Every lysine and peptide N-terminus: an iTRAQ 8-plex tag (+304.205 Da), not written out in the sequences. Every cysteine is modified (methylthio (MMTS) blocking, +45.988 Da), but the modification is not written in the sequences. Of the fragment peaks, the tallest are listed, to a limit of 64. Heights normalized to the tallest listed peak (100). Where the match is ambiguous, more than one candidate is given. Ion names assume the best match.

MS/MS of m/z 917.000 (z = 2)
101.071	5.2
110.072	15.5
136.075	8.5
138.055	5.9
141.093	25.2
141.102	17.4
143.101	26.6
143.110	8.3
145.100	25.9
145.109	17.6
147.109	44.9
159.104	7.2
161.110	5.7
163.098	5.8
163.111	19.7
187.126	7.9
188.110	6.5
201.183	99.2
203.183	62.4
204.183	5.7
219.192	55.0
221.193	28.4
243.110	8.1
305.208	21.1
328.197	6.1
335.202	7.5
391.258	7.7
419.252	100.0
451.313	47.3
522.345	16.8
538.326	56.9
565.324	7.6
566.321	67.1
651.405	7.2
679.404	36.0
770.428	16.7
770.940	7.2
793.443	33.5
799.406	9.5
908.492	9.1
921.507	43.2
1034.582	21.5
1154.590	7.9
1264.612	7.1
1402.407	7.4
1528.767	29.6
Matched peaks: 451.31: y1 +K, 522.35: y2 +A, 799.41: y4 +CQ, 1154.59: y7 +NQL, 419.25: b1 +N, 566.32: b2 +F, 679.40: b3 +I, 793.44: b4 +N, 921.51: b5 +Q, 1034.58: b6 +L, 391.26: a1, 538.33: a2, 651.41: a3, 908.49: parent-NH3 2+, 101.07: imm Q, 305.21: tag ion
Shortlist: {"NFINQLCQAK": "99%"}
Modified residues: only the fixed ones
Intensity explained: 45%
Cleavages seen: 8 of 9
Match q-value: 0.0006
Measured neutral mass: 1831.985 Da
Order not fixed by the main ion series: C7-Q8

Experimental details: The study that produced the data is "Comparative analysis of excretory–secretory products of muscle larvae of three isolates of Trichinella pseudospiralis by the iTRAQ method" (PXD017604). Taxon: Trichinella pseudospiralis. Experimental condition: material: excretory-secretory products of muscle larvae; time: muscle larva stage; isolates mixed: USA, Australia, Russia (2 channels each). Proteins were subjected to digestion with trypsin. Instrument = Q Exactive.